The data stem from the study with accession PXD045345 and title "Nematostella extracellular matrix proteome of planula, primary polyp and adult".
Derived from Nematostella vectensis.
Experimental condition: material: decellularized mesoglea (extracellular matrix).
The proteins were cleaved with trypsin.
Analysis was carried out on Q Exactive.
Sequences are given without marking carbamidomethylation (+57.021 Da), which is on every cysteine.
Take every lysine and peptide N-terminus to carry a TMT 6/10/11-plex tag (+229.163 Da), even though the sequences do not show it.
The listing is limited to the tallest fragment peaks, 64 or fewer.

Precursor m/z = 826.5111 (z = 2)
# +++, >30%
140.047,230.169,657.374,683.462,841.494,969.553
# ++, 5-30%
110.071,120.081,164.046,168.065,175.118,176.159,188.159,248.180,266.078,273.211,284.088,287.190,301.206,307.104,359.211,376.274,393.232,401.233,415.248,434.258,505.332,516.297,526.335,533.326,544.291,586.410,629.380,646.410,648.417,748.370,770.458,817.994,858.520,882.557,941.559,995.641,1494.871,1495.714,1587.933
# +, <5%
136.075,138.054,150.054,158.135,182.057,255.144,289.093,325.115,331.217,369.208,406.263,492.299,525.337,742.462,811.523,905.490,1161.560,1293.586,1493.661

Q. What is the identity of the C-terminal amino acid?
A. Lysine (K).

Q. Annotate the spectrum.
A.
ion	m/z
y1 +K	376.274
y3 +PI	586.410
y4 +P	683.462
y5 +Q	811.523
y5 2+	406.263
y6 +A	882.557
y7 +I	995.641
b1 +A	301.206
b2 +N	415.248
b3 +E	544.291
b4 +L	657.374
b5 +I	770.458
b6 +A	841.494
b7 +Q	969.553
a1	273.211
a3	516.297
a4	629.380
a5	742.462
a7	941.559
parent-NH3 2+	817.994
cleaved tag	230.169

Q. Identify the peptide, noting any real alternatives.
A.
1) ANELIAQPPIK (confidence 0.99)

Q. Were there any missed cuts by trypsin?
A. It has none.